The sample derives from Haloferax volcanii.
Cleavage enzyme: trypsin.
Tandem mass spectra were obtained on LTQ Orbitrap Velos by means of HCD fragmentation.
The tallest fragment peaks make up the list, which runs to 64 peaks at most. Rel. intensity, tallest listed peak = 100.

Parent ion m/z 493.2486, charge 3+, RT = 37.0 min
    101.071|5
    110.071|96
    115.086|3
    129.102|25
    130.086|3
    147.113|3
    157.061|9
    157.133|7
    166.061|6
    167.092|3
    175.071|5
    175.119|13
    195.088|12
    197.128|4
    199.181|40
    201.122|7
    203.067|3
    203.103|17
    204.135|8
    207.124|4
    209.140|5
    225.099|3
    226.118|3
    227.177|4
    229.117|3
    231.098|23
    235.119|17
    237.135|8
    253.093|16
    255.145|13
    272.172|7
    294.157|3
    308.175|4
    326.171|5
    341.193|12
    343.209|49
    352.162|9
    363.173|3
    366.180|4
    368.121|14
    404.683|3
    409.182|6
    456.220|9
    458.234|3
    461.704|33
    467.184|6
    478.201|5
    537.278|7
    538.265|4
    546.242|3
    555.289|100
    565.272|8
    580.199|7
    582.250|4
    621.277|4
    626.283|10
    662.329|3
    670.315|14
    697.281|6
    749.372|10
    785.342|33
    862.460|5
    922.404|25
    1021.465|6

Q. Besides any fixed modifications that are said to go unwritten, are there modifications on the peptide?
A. Negative.

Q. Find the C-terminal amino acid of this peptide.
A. That is arginine (R).

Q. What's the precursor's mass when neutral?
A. 1476.724 Da. Working: subtract the proton mass 1.00728 from the m/z, then multiply by 3.

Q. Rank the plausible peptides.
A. LITEVHDDPDAPR (prob. 99%)

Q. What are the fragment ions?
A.
110.071,Imm-H
175.119,y1
199.181,a2
201.122,EV-CO internal
203.103,TE-CO internal
209.140,VH-CO internal
225.099,HD-CO internal
227.177,b2
229.117,EV internal
231.098,TE internal
237.135,VH internal
253.093,HD internal
255.145,y2-NH3
272.172,y2
343.209,y3
352.162,VHD internal
368.121,HDD internal
458.234,y4
461.704,y8^2
537.278,y5-H2O
538.265,y5-NH3
555.289,y5
626.283,y11^2
670.315,y6
785.342,y7
922.404,y8
1021.465,y9

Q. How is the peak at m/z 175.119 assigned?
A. Peak at m/z 175.119, assigned y1: the last residue (R), charge 1+.

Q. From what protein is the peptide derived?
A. S1 RNA-binding domain-containing protein (JK352_11595, A0A8T5CZ79), residues 280 to 292; number of other genes with the same peptide: 3.